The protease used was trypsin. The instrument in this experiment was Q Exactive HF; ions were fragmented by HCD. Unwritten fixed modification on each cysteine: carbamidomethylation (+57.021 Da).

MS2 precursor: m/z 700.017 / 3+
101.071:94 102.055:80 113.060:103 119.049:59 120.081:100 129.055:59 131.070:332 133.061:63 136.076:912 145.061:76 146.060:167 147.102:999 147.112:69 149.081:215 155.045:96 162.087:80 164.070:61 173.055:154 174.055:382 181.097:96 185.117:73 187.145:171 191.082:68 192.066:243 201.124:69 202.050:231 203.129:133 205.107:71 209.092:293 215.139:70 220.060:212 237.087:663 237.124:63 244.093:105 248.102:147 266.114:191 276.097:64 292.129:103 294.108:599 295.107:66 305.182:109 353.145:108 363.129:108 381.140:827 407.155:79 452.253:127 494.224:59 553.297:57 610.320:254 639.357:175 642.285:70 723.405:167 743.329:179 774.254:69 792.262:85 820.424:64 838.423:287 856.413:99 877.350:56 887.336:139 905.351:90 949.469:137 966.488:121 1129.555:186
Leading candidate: TLGNNQDIIYQDLGTFGTK [0.99]
Explained intensity: 29%
Cleavages seen: 12 of 18
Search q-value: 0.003
Order not fixed by the main ion series: T1-L2, G3-D7, G17-T18
Assignments:
136.076  imm. Y
838.423  y8
610.320  y6
1129.555  y10
743.329  b7
187.145  a2
723.405  y7
949.469  y9-17
452.253  y4
966.488  y9
305.182  y3
120.081  imm. F
856.413  b8
101.071  imm. Q
407.155  internal-YQD
215.139  b2
147.112  y1
820.424  y8-18
553.297  y5